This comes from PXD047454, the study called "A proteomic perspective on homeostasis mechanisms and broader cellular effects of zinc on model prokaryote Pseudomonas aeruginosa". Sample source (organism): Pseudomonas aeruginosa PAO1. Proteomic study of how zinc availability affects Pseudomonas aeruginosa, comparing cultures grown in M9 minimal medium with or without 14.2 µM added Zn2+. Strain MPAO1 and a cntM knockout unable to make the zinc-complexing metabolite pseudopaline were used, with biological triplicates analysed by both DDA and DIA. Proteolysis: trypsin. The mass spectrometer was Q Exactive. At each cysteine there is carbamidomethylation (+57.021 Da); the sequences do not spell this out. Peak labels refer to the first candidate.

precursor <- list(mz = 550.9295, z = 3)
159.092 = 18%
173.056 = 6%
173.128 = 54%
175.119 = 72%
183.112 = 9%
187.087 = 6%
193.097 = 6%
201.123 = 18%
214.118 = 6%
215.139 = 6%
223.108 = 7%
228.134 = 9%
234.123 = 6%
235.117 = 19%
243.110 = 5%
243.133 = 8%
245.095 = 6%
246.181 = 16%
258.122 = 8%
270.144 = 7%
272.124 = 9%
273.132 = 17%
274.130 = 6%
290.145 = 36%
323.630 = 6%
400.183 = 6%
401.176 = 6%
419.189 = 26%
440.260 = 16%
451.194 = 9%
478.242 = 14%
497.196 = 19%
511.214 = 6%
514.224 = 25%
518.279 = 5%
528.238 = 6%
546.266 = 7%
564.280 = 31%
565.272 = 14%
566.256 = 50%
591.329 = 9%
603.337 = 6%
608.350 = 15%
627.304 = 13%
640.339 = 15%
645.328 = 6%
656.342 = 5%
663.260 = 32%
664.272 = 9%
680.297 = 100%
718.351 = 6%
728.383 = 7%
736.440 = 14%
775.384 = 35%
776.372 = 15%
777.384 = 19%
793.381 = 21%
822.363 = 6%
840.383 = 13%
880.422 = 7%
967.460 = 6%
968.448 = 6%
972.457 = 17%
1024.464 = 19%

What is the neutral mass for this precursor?
1649.767 Da, where the mass equals 3 times (m/z − 1.00728).

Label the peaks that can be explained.
175.119  y1 +R
290.145  y2 +D
419.189  y3 +E
566.256  y4 +F
680.297  y5 +N
793.381  y6 +L
880.422  y7 +S
967.460  y8 +S
1024.464  y9 +G
272.124  b3 +VGD
400.183  b4 +Q
514.224  b5 +N
627.304  b6 +L
401.176  y3-H2O
775.384  y6-H2O
497.196  b5-NH3
840.383  b9-H2O
173.056  GD internal
228.134  NL internal
243.110  QN internal

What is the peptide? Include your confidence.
{"VGDQNLGSSLNFEDR": "99%"}
Probable co-eluting peptide: VTGYGSLDEHLTAMR (3+), giving b2 201.123, y4 478.242, y5 591.329, y6 728.383, y8 972.457